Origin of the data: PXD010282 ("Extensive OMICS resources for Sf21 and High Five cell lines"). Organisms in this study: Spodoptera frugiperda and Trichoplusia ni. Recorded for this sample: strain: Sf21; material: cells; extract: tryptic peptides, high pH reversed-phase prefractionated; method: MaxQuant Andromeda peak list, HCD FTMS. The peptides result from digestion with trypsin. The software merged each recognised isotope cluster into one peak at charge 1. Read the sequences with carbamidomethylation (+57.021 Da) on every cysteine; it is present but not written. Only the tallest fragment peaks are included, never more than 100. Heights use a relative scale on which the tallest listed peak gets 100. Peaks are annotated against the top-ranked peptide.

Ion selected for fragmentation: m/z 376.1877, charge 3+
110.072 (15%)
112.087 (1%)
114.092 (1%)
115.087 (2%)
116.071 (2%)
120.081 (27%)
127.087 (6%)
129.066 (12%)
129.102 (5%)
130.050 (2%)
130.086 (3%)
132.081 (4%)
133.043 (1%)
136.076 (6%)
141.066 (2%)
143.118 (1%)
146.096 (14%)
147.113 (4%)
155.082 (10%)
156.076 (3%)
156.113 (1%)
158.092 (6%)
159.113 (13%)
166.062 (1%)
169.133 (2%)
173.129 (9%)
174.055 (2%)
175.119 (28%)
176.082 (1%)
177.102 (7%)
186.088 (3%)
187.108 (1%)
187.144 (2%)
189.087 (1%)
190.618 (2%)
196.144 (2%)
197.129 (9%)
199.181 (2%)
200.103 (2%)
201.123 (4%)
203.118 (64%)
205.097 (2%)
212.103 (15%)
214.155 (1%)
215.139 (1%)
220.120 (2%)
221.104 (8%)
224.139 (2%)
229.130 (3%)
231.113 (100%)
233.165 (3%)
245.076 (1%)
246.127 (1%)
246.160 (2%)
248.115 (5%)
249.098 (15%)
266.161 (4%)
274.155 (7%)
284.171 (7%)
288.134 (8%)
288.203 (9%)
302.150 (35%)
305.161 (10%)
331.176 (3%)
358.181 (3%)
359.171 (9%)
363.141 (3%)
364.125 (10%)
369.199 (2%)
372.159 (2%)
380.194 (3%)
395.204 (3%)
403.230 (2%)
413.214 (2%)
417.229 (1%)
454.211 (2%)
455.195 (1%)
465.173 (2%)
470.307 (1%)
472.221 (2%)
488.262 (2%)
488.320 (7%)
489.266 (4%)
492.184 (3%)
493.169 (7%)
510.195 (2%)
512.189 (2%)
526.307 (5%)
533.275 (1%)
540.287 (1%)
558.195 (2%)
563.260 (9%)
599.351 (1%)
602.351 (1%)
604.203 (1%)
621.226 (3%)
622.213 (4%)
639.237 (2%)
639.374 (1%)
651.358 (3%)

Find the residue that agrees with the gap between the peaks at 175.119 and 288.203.
They sit 113.084 apart, and that matches leucine or isoleucine (L/I) (residue mass 113.084).

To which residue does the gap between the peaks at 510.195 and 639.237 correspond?
The spacing comes out at 129.042. That corresponds to glutamate (E), residue mass 129.043.

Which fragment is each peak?
| m/z | ion |
|---|---|
| 175.119 | y1 |
| 288.203 | y2 |
| 488.320 | y4 |
| 510.195 | b4 |
| 639.237 | b5 |
| 158.092 | y1-NH3 |
| 470.307 | y4-H2O |
| 599.351 | y5-H2O |
| 248.115 | b2-H2O |
| 249.098 | b2-NH3 |
| 363.141 | b3-H2O |
| 364.125 | b3-NH3 |
| 492.184 | b4-H2O |
| 493.169 | b4-NH3 |
| 621.226 | b5-H2O |
| 622.213 | b5-NH3 |
| 110.072 | immonium H |
| 112.087 | immonium R-NH3 |

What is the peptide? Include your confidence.
QHDEELSLR
Probability: 98%
Runners-up: none

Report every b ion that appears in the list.
b4 and b5.